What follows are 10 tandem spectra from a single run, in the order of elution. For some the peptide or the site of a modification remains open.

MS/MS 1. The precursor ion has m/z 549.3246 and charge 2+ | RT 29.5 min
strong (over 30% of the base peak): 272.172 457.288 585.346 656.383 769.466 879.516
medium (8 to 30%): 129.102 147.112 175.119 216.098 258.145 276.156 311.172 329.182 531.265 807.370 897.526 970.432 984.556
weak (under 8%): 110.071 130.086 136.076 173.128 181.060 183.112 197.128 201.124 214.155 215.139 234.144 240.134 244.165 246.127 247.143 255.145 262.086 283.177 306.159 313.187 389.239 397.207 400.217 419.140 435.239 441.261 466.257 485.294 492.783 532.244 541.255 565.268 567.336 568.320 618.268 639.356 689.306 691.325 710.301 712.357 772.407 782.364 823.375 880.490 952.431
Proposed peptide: LSQLAQPK[Carbamidomethyl]R
Conf.: likely, 75%
Annotation: 175.12: y1; 457.29: y3; 585.35: y4; 656.38: y5; 769.47: y6; 897.53: y7; 984.56: y8; 492.78: y8^2; 201.12: b2; 329.18: b3; 567.34: y4-H2O; 568.32: y4-NH3; 639.36: y5-NH3; 183.11: b2-H2O; 311.17: b3-H2O; 173.13: a2; 216.10: internal SQ; 283.18: internal PK[Carbamidomethyl]; 313.19: internal QLA; 400.22: internal SQLA

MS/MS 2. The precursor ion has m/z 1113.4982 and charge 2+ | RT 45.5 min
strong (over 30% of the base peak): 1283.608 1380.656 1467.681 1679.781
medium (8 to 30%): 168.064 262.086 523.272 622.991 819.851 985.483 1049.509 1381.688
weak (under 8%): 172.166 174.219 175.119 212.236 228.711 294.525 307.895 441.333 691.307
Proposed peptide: TC[Carbamidomethyl]PTSPDSPPGGSPYTTPGH[Carbamidomethyl]R
Conf.: toss-up, 40%
Annotation: 175.12: y1; 523.27: y4; 985.48: y8; 1283.61: y12; 1380.66: y13; 1467.68: y14; 1679.78: y16; 262.09: b2

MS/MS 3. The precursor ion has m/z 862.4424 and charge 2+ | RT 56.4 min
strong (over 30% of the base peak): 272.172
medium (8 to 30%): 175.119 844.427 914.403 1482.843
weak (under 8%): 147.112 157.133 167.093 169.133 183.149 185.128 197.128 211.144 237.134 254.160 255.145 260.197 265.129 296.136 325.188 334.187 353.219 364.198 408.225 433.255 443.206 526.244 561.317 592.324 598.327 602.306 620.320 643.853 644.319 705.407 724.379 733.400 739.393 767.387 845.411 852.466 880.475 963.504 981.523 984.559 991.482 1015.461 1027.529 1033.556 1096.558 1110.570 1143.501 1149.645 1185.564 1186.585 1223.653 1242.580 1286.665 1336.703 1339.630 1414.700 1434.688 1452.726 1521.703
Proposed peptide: IPVQTH[Carbamidomethyl]FTVEQDPR
Conf.: very likely, 90%
Elemental formula: C76H118N22O24
Monoisotopic mass: 1722.8689 Da
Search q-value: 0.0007
Annotation: 175.12: y1; 272.17: y2; 844.43: y7; 991.48: y8; 1185.56: y9; 211.14: b2; 733.40: b6; 880.48: b7; 981.52: b8; 1452.73: b12; 254.16: y2-H2O; 255.15: y2-NH3; 963.50: b8-H2O; 1434.69: b12-H2O; 183.15: a2; 705.41: a6; 169.13: internal PV-CO; 197.13: internal PV; 296.14: internal TH[Carbamidomethyl]; 325.19: internal PVQ; 443.21: internal TH[Carbamidomethyl]F; 767.39: internal PVQTH[Carbamidomethyl]F

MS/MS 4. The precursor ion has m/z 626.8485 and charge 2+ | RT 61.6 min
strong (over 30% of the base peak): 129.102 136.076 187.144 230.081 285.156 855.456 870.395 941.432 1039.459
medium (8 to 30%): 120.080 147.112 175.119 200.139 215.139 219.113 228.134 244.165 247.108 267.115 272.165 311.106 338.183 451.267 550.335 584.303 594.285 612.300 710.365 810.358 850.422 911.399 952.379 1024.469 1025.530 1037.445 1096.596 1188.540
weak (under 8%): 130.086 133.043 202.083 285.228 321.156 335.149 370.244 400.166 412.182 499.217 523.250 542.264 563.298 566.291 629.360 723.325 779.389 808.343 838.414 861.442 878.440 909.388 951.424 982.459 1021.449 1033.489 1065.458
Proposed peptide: [Carbamidomethyl]-VAGIPEGGASLPK
Conf.: very likely, 85%
Elemental formula: C55H93N15O18
Monoisotopic mass: 1251.6823 Da
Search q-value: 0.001
Source protein: MICOS complex subunit MIC60 (g.36587, A0A1B6FPY3)
Protein positions: 190-202
Annotation: 147.11: y1; 244.17: y2; 629.36: y7; 855.46: y9; 1096.60: y12; 228.13: b2; 285.16: b3; 130.09: y1-NH3; 878.44: b10-H2O; 129.10: a1; 200.14: a2; 412.18: internal PEGGA; 499.22: internal PEGGAS

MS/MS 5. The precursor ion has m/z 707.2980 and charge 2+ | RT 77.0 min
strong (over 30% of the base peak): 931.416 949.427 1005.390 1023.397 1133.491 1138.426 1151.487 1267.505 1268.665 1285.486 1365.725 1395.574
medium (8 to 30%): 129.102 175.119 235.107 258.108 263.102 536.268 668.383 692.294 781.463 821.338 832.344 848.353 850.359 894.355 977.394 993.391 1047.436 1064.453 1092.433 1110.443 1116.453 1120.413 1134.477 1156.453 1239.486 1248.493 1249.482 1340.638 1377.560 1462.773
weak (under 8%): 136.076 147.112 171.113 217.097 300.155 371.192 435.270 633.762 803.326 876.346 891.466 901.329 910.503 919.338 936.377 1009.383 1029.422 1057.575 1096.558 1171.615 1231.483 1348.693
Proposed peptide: none found

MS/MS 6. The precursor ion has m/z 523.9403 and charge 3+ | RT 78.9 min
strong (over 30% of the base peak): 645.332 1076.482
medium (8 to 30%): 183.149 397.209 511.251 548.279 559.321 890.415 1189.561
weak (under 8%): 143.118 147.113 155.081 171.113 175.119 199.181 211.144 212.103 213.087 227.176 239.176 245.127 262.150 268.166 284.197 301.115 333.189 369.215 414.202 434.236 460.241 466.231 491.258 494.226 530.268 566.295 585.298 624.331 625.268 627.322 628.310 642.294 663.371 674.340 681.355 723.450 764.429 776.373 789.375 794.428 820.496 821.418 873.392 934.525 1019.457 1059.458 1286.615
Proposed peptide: GLIPLGENMPGGTASR
Conf.: near certain, 99%
Elemental formula: C66H112N20O22S
Monoisotopic mass: 1568.7981 Da
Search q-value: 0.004
Annotation: 175.12: y1; 262.15: y2; 333.19: y3; 434.24: y4; 491.26: y5; 548.28: y6; 645.33: y7; 776.37: y8; 890.42: y9; 1019.46: y10; 1076.48: y11; 1189.56: y12; 1286.62: y13; 171.11: b2; 284.20: b3; 245.13: y2-NH3; 530.27: y6-H2O; 627.32: y7-H2O; 628.31: y7-NH3; 873.39: y9-NH3; 1059.46: y11-NH3; 143.12: a2; 155.08: internal PG; 183.15: internal IP-CO; 199.18: internal LI-CO; 211.14: internal IP; 212.10: internal PGG; 227.18: internal LI; 268.17: internal PLG; 301.12: internal GEN; 397.21: internal PLGE; 414.20: internal LGEN; 511.25: internal PLGEN; 642.29: internal PLGENM

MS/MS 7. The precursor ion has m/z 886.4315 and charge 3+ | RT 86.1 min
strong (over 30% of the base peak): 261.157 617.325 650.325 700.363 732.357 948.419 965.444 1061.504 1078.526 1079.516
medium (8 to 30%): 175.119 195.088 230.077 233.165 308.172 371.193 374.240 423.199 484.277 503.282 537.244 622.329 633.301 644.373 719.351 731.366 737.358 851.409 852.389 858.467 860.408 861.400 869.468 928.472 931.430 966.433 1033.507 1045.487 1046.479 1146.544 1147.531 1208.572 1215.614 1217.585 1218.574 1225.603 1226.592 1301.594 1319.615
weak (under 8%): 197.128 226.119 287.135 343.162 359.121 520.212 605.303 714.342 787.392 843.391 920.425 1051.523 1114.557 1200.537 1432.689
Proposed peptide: GHLDNISNNLFLTATNAEN[Deamidated]NELNK
Conf.: very likely, 85%
Also possible: GHLDNISNNLFLTATN[Deamidated]AENNELNK [long shot, 10%]
These differ only in where the modification sits.
Elemental formula: C112H177N33O42
Monoisotopic mass: 2656.2729 Da
Source protein: aconitate hydratase (g.37025, A0A1B6G2I2)
Protein positions: 381-404
Annotation, taking the likeliest candidate: 261.16: y2; 374.24: y3; 503.28: y4; 617.33: y5; 732.36: y6; 861.40: y7; 1046.48: y9; 1147.53: y10; 1218.57: y11; 1319.62: y12; 1432.69: y13; 195.09: b2; 308.17: b3; 423.20: b4; 537.24: b5; 650.33: b6; 737.36: b7; 851.41: b8; 965.44: b9; 1078.53: b10; 1225.60: b11; 714.34: y6-H2O; 843.39: y7-H2O; 1200.54: y11-H2O; 1301.59: y12-H2O; 520.21: b5-NH3; 633.30: b6-NH3; 719.35: b7-H2O; 948.42: b9-NH3; 1061.50: b10-NH3; 1208.57: b11-NH3; 622.33: a6; 230.08: internal DN; 287.14: internal ATN; 343.16: internal LDN; 359.12: internal EN[Deamidated]N

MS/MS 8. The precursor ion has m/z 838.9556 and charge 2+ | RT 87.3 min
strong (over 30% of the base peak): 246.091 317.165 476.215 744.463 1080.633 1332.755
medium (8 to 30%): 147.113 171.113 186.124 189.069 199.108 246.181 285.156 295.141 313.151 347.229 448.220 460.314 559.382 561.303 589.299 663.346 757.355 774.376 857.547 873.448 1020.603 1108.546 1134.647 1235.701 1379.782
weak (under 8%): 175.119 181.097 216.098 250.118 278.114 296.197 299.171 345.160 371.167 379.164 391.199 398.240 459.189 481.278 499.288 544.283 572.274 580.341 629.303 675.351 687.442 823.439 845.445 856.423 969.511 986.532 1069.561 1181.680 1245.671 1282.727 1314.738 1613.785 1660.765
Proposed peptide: MGGVPTNYIGQVITVK
Conf.: near certain, 99%
Elemental formula: C75H125N19O22S
Monoisotopic mass: 1675.8967 Da
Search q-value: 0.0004
Source protein: succinate dehydrogenase (g.20517, A0A1B6EZ12)
Protein positions: 71-86
Cleavage: one end was not made by the enzyme
Annotation: 147.11: y1; 246.18: y2; 347.23: y3; 460.31: y4; 559.38: y5; 687.44: y6; 744.46: y7; 857.55: y8; 1020.60: y9; 1134.65: y10; 1235.70: y11; 1332.76: y12; 189.07: b2; 246.09: b3; 345.16: b4; 1314.74: y12-H2O; 317.17: a4; 171.11: internal IG; 181.10: internal PT-H2O; 199.11: internal PT; 216.10: internal TN; 250.12: internal NY-CO; 278.11: internal NY; 285.16: internal GQV; 295.14: internal PTN-H2O; 299.17: internal IGQ; 313.15: internal PTN; 379.16: internal TNY; 391.20: internal NYI; 398.24: internal IGQV; 448.22: internal NYIG; 476.22: internal PTNY; 589.30: internal PTNYI

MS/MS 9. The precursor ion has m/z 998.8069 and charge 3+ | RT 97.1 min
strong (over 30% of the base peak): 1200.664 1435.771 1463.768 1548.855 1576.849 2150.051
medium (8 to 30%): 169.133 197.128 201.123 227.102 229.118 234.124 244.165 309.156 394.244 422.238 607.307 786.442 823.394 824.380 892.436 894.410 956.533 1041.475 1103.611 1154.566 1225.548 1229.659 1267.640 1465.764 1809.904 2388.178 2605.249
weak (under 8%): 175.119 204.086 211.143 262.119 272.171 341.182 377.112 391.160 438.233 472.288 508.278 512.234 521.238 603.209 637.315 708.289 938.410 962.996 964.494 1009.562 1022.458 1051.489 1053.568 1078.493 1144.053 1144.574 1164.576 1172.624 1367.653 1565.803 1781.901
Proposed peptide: NFESETHPENPGGFQTPFGLSSNLLPR and a sodium ion in place of a proton (+21.982 Da), position not fixed by the fragments
Conf.: toss-up, 40%
Annotation: 175.12: y1; 272.17: y2; 786.44: y7; 1103.61: y10; 1200.66: y11; 1576.85: y14; 2150.05: y20; 1144.05: y21^2; 2388.18: y22; 262.12: b2; 391.16: b3; 708.29: b6; 234.12: a2

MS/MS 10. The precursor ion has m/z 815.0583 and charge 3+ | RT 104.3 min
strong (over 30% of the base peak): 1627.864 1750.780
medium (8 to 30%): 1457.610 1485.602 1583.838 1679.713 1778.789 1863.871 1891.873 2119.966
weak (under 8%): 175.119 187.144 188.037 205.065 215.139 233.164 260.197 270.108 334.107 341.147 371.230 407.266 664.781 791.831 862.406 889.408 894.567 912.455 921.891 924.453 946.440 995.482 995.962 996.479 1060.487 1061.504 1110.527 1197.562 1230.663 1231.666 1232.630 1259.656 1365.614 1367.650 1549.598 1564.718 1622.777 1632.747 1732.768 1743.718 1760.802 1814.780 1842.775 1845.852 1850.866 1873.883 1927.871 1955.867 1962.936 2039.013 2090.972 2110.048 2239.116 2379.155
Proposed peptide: GM[Oxidation]EAFLTIAQGSC[Carbamidomethyl]EPPVLVELK + a calcium ion in place of two protons (+37.947 Da) (site open)
Conf.: toss-up, 40%
Annotation: 260.20: y2; 894.57: y8; 1365.61: y12; 1564.72: y14; 2039.01: y18; 2110.05: y19; 2239.12: y20; 205.07: b2; 334.11: b3; 1549.60: b14; 1743.72: b16; 1842.78: b17; 1955.87: b18; 371.23: y3-H2O; 270.11: b3-CH4SO; 341.15: b4-CH4SO; 1061.50: b10-NH3; 1485.60: b14-CH4SO; 1679.71: b16-CH4SO; 2119.97: b20-CH4SO; 1814.78: a17; 1927.87: a18

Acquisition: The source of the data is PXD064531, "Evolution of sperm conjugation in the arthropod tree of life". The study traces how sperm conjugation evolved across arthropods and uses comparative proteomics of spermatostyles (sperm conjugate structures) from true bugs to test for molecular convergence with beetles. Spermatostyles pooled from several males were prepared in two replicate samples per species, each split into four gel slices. Protein cleavage by trypsin. Which instrument? Orbitrap Fusion Lumos.